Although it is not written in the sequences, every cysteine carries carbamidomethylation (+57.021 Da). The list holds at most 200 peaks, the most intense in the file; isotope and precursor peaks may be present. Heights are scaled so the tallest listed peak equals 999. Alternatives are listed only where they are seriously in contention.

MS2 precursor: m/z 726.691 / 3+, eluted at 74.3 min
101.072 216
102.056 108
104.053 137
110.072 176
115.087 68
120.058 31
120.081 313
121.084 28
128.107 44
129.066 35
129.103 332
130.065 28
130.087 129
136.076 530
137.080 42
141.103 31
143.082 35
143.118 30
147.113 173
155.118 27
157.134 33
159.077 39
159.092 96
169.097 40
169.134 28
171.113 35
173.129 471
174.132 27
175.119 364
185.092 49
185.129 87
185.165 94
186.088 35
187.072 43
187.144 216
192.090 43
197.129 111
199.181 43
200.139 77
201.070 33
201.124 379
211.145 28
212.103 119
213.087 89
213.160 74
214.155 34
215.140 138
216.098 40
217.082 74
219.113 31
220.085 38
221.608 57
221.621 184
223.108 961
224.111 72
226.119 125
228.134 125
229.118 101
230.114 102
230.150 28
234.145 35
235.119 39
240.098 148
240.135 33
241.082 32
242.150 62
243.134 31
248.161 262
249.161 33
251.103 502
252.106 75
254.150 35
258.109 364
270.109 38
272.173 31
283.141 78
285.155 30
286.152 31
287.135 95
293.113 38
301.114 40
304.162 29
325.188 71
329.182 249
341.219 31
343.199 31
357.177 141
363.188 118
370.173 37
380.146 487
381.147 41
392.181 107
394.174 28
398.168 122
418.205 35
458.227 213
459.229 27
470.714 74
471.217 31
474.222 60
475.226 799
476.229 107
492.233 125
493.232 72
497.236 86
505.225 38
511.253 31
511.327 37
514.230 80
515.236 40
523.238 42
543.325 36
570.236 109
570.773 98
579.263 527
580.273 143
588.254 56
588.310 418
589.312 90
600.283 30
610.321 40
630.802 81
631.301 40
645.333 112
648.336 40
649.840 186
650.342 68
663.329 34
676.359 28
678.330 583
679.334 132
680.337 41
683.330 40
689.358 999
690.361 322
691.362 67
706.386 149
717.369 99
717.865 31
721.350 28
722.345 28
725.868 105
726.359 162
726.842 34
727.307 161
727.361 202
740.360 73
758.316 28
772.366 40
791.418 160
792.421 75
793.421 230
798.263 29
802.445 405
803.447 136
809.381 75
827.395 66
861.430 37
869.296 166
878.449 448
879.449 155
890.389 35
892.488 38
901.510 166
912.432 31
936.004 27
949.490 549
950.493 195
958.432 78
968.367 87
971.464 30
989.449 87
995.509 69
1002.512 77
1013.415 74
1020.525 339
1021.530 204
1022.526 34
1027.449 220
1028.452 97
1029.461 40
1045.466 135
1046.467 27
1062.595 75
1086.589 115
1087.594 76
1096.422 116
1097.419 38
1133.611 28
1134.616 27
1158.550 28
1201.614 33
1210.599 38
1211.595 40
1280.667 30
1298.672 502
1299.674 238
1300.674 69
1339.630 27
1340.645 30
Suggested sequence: TVQEPQGSMSIAASLVSEDTK
Assignment confidence: 0.99
Could also be: none close
Molecular formula: C90H152N24O36S | Matched intensity: 34% | From protein: RAB11-binding protein RELCH (RELCH, Q9P260) | Location: 1171-1191 | Observed mass: 2177.051 Da | Order not shown by the fragments: T1-V2, P5-Q6
Fragment ions: 147.113 -> y(1) | 248.161 -> y(2) | 363.188 -> y(3) | 492.233 -> y(4) | 579.263 -> y(5) | 678.330 -> y(6) | 791.418 -> y(7) | 878.449 -> y(8) | 949.490 -> y(9) | 1020.525 -> y(10) | 1133.611 -> y(11) | 201.124 -> b(2) | 329.182 -> b(3) | 458.227 -> b(4) | 683.330 -> b(6) | 740.360 -> b(7) | 827.395 -> b(8) | 958.432 -> b(9) | 1045.466 -> b(10) | 1158.550 -> b(11) | 129.103 -> y(1)-H2O | 130.087 -> y(1)-NH3 | 230.150 -> y(2)-H2O | 474.222 -> y(4)-H2O | 861.430 -> y(8)-NH3 | 1002.512 -> y(10)-H2O | 722.345 -> b(7)-H2O | 809.381 -> b(8)-H2O | 1027.449 -> b(10)-H2O | 173.129 -> a(2) | 212.103 -> internal AAS-H2O | 230.114 -> internal AAS | 283.141 -> internal PQG | 343.199 -> internal SIAA | 357.177 -> internal VQE | 370.173 -> internal PQGS | 101.072 -> imm. Q | 102.056 -> imm. E | 104.053 -> imm. M | 174.132 -> a(2) M+1 | 459.229 -> b(4) M+1 | 493.232 -> y(4) M+1 | 679.334 -> y(6) M+1 | 680.337 -> y(6) M+2 | 792.421 -> y(7) M+1 | 879.449 -> y(8) M+1 | 950.493 -> y(9) M+1 | 1021.530 -> y(10) M+1 | 1022.526 -> y(10) M+2 | 1028.452 -> b(10)-H2O M+1 | 1029.461 -> b(10)-H2O M+2 | 1046.467 -> b(10) M+1 | 1134.616 -> y(11) M+1

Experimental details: The sample derives from Homo sapiens. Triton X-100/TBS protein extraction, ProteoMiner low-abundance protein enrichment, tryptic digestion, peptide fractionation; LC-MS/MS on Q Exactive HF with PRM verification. Sample details: material: bladder tissue; method: LC-MS/MS, Q Exactive HF. Digest: trypsin. Precursors were fragmented using HCD.